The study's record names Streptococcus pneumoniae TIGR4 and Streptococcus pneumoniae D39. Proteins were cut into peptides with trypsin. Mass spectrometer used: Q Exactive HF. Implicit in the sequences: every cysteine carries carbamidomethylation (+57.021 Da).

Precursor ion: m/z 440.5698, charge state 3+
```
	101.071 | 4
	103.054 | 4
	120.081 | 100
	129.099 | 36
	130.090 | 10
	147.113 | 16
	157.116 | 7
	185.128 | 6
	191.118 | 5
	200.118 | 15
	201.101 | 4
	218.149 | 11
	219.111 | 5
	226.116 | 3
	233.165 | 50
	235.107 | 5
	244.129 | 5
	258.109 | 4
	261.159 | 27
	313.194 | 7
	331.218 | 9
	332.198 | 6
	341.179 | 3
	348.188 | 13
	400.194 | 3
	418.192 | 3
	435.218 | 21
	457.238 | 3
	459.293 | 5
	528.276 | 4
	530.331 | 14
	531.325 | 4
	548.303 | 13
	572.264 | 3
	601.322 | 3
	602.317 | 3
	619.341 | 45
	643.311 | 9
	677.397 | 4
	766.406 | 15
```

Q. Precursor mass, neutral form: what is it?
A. 1318.688 Da, i.e. (m/z − 1.00728) × 3.

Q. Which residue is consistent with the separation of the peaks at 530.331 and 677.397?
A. The gap comes to 147.066. The residue that fits is phenylalanine (F), residue mass 147.068.

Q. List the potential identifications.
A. AKAEGADFAQLAK
Est. probability: 99%

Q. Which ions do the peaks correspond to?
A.
* 101.071 = imm(Q)
* 120.081 = imm(F)
* 147.113 = y1
* 218.149 = y2
* 258.109 = internal-AEG
* 457.238 = b5
* 459.293 = y4
* 528.276 = b6
* 530.331 = y5
* 643.311 = b7
* 677.397 = y6
Probable second peptide in the scan: LFALSSNK (2+), giving b2 261.159, b3 332.198, y3 348.188, y4 435.218, y5 548.303, b6 619.341, y7 766.406